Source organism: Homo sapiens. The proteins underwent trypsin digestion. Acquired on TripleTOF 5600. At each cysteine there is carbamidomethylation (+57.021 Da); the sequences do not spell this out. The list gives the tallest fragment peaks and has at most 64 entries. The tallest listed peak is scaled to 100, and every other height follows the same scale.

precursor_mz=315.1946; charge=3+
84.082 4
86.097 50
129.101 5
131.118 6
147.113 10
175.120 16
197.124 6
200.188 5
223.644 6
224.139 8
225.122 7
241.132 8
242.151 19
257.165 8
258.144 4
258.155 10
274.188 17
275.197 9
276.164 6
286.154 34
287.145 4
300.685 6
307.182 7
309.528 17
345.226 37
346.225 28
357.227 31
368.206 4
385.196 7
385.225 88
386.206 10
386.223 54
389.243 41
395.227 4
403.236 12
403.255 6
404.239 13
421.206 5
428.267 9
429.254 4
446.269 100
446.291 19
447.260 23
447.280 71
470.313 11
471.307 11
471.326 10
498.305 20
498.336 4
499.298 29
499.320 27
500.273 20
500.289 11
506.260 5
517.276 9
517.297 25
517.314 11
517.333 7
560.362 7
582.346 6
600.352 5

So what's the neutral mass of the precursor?
942.562 Da, i.e. (m/z − 1.00728) × 3.

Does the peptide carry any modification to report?
No, none.

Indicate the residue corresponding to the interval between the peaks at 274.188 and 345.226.
The residue matching the gap of 71.038 is alanine (A), residue mass 71.037.

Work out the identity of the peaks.
y1+ +R 175.120, y2+ +V 274.188, y3+ +A 345.226, y4+ +T 446.269, b2+ +RE 286.154, b3+ +V 385.225, b4+ +I 498.305, y2-NH3+ 257.165, y4-H2O+ 428.267, y4-NH3+ 429.254, a2+ 258.155, a3+ 357.227, a4+ 470.313, L/I immonium 86.097

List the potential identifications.
1) REVITAVR (confidence 0.98)